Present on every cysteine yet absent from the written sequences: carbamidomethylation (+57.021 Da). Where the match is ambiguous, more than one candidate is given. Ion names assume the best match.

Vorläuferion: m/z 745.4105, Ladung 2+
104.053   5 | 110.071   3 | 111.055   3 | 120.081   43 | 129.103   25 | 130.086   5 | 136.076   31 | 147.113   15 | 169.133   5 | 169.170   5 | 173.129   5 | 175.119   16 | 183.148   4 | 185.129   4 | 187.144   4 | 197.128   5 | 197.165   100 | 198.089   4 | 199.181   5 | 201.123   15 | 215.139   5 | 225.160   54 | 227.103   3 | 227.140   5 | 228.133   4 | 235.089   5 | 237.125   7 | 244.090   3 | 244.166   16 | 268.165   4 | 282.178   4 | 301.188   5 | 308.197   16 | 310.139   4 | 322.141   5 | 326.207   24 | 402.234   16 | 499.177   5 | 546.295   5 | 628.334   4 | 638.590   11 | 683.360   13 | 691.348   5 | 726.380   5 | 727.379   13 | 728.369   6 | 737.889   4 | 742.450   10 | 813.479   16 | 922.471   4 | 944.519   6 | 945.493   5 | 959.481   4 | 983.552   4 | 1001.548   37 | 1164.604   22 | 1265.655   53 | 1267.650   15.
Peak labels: 147.113 = y1 | 244.166 = y2 | 301.188 = y3 | 402.234 = y4 | 742.450 = y7 | 813.479 = y8 | 944.519 = y9 | 1001.548 = y10 | 1164.604 = y11 | 1265.655 = y12 | 225.160 = b2 | 326.207 = b3 | 546.295 = b5 | 129.103 = y1-18 | 130.086 = y1-17 | 227.140 = y2-17 | 983.552 = y10-18 | 308.197 = b3-18 | 197.165 = a2 | 173.129 = int(VT-28) | 187.144 = int(LT-28) | 197.128 = int(LT-18) | 201.123 = int(VT) | 215.139 = int(LT) | 228.133 = int(NL) | 322.141 = int(TYG) | 104.053 = imm(M) | 136.076 = imm(Y)
Peptide candidates:
#1 (+26)-VVTYGMANLLTGPK, medium, 75%
#2 another sequence or form, very low, 25%
Observed mass: 1488.806 Da

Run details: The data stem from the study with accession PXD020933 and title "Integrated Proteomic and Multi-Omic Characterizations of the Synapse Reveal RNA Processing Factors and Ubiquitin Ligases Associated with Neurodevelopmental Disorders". Organisms in this study: Homo sapiens and Mus musculus. Experimental condition: strain: hiPSC-derived induced neurons; material: induced neurons; time: 3 weeks; extract: postsynaptic density fraction. Digested with trypsin. The peptide ions were fragmented by HCD; the mass spectrometer was Q Exactive.